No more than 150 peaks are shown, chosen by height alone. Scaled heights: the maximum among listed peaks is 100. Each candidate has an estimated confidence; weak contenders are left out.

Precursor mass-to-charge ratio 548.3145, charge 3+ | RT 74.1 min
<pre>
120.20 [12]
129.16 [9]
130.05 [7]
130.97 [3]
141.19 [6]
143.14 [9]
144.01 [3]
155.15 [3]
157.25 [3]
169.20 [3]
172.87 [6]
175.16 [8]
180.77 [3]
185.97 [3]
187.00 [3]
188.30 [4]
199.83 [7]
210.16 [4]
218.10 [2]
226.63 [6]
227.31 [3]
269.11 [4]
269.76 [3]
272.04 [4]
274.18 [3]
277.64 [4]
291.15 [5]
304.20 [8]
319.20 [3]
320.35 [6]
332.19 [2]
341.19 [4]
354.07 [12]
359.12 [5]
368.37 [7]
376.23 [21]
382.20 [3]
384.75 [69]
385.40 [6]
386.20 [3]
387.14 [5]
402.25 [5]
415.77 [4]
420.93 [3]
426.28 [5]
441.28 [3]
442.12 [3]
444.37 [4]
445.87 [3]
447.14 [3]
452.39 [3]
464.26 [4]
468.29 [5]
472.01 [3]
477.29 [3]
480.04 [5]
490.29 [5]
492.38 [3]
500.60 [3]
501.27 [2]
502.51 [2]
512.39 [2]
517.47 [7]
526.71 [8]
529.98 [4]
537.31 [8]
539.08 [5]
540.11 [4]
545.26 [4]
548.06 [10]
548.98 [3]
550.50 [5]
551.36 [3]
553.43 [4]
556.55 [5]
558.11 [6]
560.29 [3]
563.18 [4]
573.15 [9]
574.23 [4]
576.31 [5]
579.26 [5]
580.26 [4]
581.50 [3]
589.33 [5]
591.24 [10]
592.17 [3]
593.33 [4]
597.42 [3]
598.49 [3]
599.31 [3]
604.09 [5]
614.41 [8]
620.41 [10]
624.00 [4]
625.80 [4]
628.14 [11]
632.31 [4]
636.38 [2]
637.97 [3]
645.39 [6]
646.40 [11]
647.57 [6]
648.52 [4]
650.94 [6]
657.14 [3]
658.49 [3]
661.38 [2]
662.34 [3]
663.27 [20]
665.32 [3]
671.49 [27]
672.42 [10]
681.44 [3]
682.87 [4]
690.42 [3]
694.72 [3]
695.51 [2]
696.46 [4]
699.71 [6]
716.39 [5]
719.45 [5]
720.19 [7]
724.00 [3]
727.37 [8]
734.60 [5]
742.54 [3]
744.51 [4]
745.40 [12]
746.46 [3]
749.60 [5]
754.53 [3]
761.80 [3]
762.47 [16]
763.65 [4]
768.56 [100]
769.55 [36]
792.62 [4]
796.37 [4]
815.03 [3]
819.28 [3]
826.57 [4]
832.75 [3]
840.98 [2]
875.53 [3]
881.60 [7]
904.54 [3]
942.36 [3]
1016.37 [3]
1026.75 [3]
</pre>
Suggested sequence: K[Carbamyl]FGSEAVIPGNIIVR, probability 35% or [Carbamyl]-KFGSEAVIPGNIIVR, probability 25%
Observed mass: 1641.922 Da
Ion assignments for the first candidate:
mz,ion
768.56,y_7
384.75,y_7(2+)
769.55,y_7+i
671.49,y_6
376.23,b_3
663.27,b_6
762.47,b_7
745.40,b_7-NH3
120.20,immonium F
646.40,b_6-NH3
591.24,y_11(2+)
672.42,y_6+i
614.41,y_5
727.37,y_14-H2O(2+)
175.16,y_1
881.60,y_8
647.57,b_6-NH3+i
763.65,b_7+i
319.20,b_2
746.46,b_7-NH3+i
274.18,y_2
875.53,b_8

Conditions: The sample derives from Methylorubrum extorquens PA1. Experimental condition: strain: PA1; material: bacterial cells. Enzyme: trypsin. The peptide ions were fragmented by HCD; the mass spectrometer was Orbitrap Fusion. Expect fragment mass errors of up to 0.5 m/z.